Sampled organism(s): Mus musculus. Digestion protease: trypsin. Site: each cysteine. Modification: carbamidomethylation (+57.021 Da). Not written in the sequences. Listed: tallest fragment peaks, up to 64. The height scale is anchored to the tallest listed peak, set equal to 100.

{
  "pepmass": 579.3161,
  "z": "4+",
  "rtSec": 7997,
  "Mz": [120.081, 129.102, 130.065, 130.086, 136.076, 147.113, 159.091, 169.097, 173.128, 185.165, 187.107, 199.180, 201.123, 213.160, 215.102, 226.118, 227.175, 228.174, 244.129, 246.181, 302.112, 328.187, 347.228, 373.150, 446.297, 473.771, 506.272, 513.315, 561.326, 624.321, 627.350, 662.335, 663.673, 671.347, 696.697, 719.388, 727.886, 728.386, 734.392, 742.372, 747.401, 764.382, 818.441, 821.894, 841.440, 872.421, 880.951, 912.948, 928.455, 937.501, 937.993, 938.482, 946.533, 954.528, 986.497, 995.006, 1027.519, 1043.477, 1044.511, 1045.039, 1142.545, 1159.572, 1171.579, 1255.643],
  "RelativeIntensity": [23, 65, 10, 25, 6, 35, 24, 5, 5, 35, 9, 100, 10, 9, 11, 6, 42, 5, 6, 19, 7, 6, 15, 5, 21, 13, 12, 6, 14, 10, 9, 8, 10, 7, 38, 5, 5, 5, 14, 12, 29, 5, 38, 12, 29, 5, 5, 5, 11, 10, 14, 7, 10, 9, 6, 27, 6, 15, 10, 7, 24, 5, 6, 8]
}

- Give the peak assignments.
  y1-H2O (129.102) | y1-NH3 (130.086) | y1 (147.113) | Imm-W (159.091) | int VT-CO (173.128) | int LV-CO (185.165) | int VD-CO (187.107) | a2 (199.180) | int VT (201.123) | int LV (213.160) | int VD (215.102) | b2 (227.175) | int DK (244.129) | y2 (246.181) | int DW (302.112) | int LVD (328.187) | y3 (347.228) | int AWD (373.150) | y4 (446.297) | y8++ (473.771) | y5 (561.326) | y10++ (624.321) | b10++ (627.350) | y16+++ (663.673) | y17+++ (696.697) | y18+++ (734.392) | y6 (747.401) | y7 (818.441) | y14++ (880.951) | y15++ (937.501) | y8 (946.533) | y16-NH3++ (986.497) | y16++ (995.006)

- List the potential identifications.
  1. ILVDLERLDWDKAWDVTVK: confident

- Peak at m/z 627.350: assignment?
  m/z 627.350 corresponds to b10++, i.e. the first 10 residues (ILVDLERLDW), charge 2+.

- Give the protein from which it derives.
  Glycogen phosphorylase, muscle form (Pygm, Q9WUB3), residues 353 to 371.

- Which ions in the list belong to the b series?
  b2 and b10.